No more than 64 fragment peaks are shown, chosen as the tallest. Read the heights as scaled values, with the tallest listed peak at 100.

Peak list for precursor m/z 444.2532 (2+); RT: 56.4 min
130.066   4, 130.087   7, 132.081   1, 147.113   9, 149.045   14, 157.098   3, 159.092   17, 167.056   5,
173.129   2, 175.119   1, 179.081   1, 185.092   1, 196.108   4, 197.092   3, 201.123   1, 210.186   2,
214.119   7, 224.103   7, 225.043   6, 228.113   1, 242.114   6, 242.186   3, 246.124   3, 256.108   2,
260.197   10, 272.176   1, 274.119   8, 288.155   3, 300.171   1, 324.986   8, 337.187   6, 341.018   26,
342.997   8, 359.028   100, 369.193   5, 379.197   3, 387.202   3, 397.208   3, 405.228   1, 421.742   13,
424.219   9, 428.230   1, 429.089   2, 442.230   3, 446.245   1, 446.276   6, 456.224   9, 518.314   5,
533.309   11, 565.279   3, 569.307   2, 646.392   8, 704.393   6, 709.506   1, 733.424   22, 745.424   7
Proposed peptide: [+57.0215]-SPLSLWK
Estimated probability: 0.45
Observed mass: 886.492 Da
Annotated peaks: 130.09 y1-NH3, 147.11 y1, 159.09 immonium W, 214.12 a2, 224.10 b2-H2O, 242.11 b2, 337.19 b3-H2O, 369.19 int SLW-H2O, 387.20 int SLW, 424.22 b4-H2O, 442.23 b4, 446.28 y3, 533.31 y4, 646.39 y5

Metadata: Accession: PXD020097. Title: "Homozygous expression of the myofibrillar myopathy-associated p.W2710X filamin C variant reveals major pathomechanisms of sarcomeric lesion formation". Taxonomy: Mus musculus. The sample: material: soleus muscle fiber sarcoplasm, laser-microdissected; extract: tryptic digest. The proteins were cleaved with trypsin. What were the spectra measured on? Q Exactive.